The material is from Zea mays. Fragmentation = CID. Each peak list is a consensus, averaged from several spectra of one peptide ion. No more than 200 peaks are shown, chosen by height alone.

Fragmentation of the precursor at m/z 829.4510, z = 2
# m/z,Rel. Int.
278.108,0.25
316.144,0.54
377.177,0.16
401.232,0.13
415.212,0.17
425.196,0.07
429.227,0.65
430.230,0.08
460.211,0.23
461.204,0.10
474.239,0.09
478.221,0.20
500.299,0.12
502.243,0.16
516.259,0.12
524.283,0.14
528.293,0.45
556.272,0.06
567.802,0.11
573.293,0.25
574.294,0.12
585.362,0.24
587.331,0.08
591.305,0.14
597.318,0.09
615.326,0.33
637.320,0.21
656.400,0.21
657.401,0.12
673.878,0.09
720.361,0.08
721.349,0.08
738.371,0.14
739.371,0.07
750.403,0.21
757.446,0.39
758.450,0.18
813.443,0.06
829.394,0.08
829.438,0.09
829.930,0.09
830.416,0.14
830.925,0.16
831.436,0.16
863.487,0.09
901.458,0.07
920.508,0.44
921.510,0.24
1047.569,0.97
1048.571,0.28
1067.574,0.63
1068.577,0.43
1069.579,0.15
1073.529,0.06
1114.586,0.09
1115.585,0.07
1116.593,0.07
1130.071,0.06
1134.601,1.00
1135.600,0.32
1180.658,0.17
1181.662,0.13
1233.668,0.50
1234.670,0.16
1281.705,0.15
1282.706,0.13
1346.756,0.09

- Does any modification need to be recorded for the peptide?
  No modification to report.

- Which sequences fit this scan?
  YNVTIFYTAPTLVR (prob. 0.99)

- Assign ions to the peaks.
  m/z 278.108: b2
m/z 377.177: b3
m/z 460.211: b4-H2O
m/z 478.221: b4
m/z 573.293: b5-H2O
m/z 574.294: b5-H2O 13C
m/z 585.362: y5
m/z 591.305: b5
m/z 656.400: y6
m/z 657.401: y6 13C
m/z 720.361: b6-H2O
m/z 721.349: b6-NH3
m/z 738.371: b6
m/z 739.371: b6 13C
m/z 757.446: y7
m/z 758.450: y7 13C
m/z 829.438: p^2
m/z 829.930: p^2 13C
m/z 920.508: y8
m/z 921.510: y8 13C
m/z 1067.574: y9
m/z 1068.577: y9 13C
m/z 1069.579: y9 13C2
m/z 1180.658: y10
m/z 1181.662: y10 13C
m/z 1281.705: y11
m/z 1282.706: y11 13C

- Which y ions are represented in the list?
  y5, y6, y7, y8, y9, y10 and y11.

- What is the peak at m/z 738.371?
  The ion observed at m/z 738.371 is b6. It represents the first 6 residues (YNVTIF), charge 1+.